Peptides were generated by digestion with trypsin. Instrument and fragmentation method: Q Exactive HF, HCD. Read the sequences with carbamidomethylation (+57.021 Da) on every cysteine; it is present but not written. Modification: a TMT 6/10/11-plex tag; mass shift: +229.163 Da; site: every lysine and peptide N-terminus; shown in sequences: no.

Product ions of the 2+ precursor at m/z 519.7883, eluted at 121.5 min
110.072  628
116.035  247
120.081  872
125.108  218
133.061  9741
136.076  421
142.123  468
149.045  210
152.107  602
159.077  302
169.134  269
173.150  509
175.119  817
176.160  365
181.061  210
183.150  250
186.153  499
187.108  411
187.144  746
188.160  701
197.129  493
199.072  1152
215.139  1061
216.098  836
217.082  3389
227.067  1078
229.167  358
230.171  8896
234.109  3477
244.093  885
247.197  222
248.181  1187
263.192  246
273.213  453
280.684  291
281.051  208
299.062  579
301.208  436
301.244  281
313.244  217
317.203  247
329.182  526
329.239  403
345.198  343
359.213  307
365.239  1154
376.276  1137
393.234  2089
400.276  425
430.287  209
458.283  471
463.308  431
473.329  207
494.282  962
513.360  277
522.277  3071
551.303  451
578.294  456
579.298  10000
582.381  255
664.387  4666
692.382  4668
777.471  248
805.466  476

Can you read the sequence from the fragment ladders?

A precursor at m/z 519.7883 with charge 2+ means a neutral mass of 1037.562 Da.

b ions read from the N-terminal end; the starting point is a proton (1.007):
b1 393.234: +392.227 = Y with the terminal +229.16
b2 522.277: +129.043 = E
b3 579.298: +57.021 = G
b4 692.382: +113.084 = L/I
b5 805.466: +113.084 = L/I
Last b ion to MH+ minus water: 215.09 = a gap that fits N + T, or Q + S (order open)

Reading, N- to C-terminus: YEGLL[215.09 Da] (unresolved stretches are given as masses). L is written for L/I.

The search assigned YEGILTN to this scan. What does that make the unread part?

TN accounts for the 215.09 gap (calc. 215.091).
Peptide mass: 1037.560 Da (calculated).

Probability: 99%
Identified fragments: y1-NH3 at 116.035, y1 at 133.061, Y immonium at 136.076, int LT-CO at 187.144, int LT-H2O at 197.129, int LT at 215.139, y2-H2O at 216.098, y2-NH3 at 217.082, cleaved tag at 230.171, y2 at 234.109, y3-H2O at 329.182, a1 at 365.239, b1 at 393.234, a2 at 494.282, b2 at 522.277, a3 at 551.303, b3 at 579.298, a4 at 664.387, b4 at 692.382, a5 at 777.471, b5 at 805.466